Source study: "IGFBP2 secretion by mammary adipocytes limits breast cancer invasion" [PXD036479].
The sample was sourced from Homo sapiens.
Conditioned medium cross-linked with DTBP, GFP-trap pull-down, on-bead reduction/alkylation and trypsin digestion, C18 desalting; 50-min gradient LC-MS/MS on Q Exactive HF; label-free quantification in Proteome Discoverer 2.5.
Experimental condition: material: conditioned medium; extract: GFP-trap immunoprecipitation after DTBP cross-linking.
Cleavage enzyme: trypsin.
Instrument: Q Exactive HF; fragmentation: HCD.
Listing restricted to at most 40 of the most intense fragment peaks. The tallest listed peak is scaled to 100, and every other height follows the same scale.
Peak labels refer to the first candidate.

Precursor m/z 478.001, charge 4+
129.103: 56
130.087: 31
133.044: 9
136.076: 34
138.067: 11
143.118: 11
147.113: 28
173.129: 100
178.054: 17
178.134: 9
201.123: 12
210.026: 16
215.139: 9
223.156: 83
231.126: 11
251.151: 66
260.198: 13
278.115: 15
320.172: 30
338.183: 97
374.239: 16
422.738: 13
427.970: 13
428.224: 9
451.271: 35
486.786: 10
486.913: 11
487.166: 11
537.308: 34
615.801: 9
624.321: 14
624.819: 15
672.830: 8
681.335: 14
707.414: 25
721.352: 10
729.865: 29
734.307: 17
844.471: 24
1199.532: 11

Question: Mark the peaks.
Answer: 147.11 y1 +K; 260.20 y2 +L; 374.24 y3 +N; 537.31 y4 +Y; 707.41 y6 +GL; 844.47 y7 +H; 422.74 y7^2; 486.79 y8^2 +K; 624.32 y10^2 +C[Carbamidomethyl]D; 681.34 y11^2 +N; 729.87 y12^2 +P; 486.91 y12^3; 427.97 y14^4 +HI; 201.12 b2 +SL; 338.18 b3 +H; 451.27 b4 +I; 129.10 y1-H2O; 130.09 y1-NH3; 615.80 y10-NH3^2; 672.83 y11-NH3^2; 721.35 y12-NH3^2; 320.17 b3-H2O; 173.13 a2; 223.16 LH-CO internal; 251.15 LH internal; 278.12 YN internal; 133.04 immonium C(cam); 136.08 immonium Y; 428.22 y14^4 13C; 624.82 y10^2 13C

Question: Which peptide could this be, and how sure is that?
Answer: SLHIPNC[Carbamidomethyl]DKHGLYNLK (confidence 0.99)